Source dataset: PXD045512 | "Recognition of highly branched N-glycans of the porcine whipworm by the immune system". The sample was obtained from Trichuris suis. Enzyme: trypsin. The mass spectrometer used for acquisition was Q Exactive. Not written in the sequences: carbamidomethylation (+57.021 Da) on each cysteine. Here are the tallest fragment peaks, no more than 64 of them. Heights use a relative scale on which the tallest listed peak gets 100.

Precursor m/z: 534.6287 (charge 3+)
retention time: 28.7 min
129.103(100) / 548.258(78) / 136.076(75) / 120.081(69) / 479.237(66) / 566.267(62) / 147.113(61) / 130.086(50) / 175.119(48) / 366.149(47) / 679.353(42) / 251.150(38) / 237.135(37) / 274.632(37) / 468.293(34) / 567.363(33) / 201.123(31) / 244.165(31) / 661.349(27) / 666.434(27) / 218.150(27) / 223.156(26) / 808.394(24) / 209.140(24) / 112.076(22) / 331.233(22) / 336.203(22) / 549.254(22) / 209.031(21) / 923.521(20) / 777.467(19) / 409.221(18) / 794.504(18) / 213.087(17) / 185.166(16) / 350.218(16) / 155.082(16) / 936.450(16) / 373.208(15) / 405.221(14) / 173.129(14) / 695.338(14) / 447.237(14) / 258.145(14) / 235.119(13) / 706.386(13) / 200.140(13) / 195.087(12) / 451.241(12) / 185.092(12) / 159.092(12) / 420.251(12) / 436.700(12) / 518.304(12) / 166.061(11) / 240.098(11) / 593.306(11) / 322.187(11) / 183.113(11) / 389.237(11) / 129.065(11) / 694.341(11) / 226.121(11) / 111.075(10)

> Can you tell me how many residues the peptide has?
Peptide length = 15 residues.

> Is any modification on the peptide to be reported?
Nope.

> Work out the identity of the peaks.
ion	m/z
y1 +K	147.113
y2 +A	218.150
y3 +I	331.233
y4 +H	468.293
y5 +V	567.363
y6 +V	666.434
y8 +EQ	923.521
b2 +HG	195.087
b4 +GN	366.149
b5 +L	479.237
b6 +S	566.267
b7 +L	679.353
b8 +E	808.394
b9 +Q	936.450
y1-18	129.103
y1-17	130.086
y2-18	200.140
y2-17	201.123
y7-17	777.467
y7-17^2+	389.237
b6-18	548.258
b6-18^2+	274.632
b7-18	661.349
a5	451.241
internal VH-28	209.140
internal HI-28	223.156
internal VH	237.135
internal HI	251.150
internal HIA	322.187
internal VVH	336.203
internal VHI	350.218

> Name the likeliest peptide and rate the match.
HGGNLSLEQVVHIAK
Match confidence: high

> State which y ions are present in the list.
y1, y2, y3, y4, y5, y6 and y8.

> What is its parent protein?
Transcription initiation factor TFIID subunit 11 (M513_00223, A0A085MPB4), residues 727 to 741.

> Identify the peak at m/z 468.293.
m/z 468.293 represents y4, namely the last 4 residues (HIAK), charge 1+.

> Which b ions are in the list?
b2, b4, b5, b6, b7, b8 and b9.